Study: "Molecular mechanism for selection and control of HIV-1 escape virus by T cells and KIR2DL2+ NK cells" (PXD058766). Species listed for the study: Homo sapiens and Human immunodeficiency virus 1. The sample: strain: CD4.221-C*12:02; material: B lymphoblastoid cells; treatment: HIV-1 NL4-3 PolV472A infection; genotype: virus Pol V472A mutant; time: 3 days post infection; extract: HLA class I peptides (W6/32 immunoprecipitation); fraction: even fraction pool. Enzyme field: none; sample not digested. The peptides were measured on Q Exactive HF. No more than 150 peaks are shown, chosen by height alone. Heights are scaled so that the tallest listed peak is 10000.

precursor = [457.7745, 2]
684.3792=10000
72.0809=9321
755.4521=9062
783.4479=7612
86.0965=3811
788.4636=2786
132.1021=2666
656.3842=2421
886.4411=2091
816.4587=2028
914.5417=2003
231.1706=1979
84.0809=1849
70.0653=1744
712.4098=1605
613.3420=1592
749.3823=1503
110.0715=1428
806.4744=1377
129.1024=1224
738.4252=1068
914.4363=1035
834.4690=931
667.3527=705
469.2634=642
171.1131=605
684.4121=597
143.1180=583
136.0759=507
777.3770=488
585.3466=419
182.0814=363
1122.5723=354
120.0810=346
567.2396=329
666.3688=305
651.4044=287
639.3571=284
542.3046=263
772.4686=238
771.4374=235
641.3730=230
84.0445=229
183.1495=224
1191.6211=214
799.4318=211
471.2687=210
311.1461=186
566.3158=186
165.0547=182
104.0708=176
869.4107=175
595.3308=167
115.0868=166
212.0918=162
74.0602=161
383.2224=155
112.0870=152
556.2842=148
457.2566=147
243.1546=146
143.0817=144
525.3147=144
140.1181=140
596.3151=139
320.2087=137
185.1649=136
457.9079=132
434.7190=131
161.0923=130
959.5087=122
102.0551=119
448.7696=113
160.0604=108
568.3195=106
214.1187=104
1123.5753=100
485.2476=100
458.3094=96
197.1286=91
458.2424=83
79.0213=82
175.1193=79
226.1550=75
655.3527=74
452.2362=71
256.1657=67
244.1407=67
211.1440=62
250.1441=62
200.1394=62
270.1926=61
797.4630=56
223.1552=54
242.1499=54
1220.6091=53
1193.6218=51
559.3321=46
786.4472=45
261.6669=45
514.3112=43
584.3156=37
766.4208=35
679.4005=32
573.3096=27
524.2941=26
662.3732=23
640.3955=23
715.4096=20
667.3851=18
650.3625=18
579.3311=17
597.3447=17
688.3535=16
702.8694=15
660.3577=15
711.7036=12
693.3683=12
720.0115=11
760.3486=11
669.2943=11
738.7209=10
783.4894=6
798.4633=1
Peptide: KARDAAAVL (leaning, 80%) or QVRSAAAVI (doubtful, 15%)
The fragments do not clearly separate these candidates.
Measured neutral mass: 913.534 Da
Identified fragments for the first candidate: 132.1021 is y1; 231.1706 is y2; 715.4096 is y7; 786.4472 is y8; 200.1394 is b2; 471.2687 is b4; 542.3046 is b5; 613.3420 is b6; 684.3792 is b7; 783.4479 is b8; 524.2941 is b5-H2O; 595.3308 is b6-H2O; 596.3151 is b6-NH3; 666.3688 is b7-H2O; 667.3527 is b7-NH3; 766.4208 is b8-NH3; 383.2224 is b8-H2O^2; 514.3112 is a5; 585.3466 is a6; 656.3842 is a7; 755.4521 is a8; 448.7696 is parent-H2O^2; 914.5417 is parent; 115.0868 is internal AA-CO; 143.0817 is internal AA; 143.1180 is internal AV-CO; 171.1131 is internal AV; 214.1187 is internal AAA; 242.1499 is internal AAV; 72.0809 is immonium V; 84.0809 is immonium K-NH3; 86.0965 is immonium L/I; 112.0870 is immonium R-NH3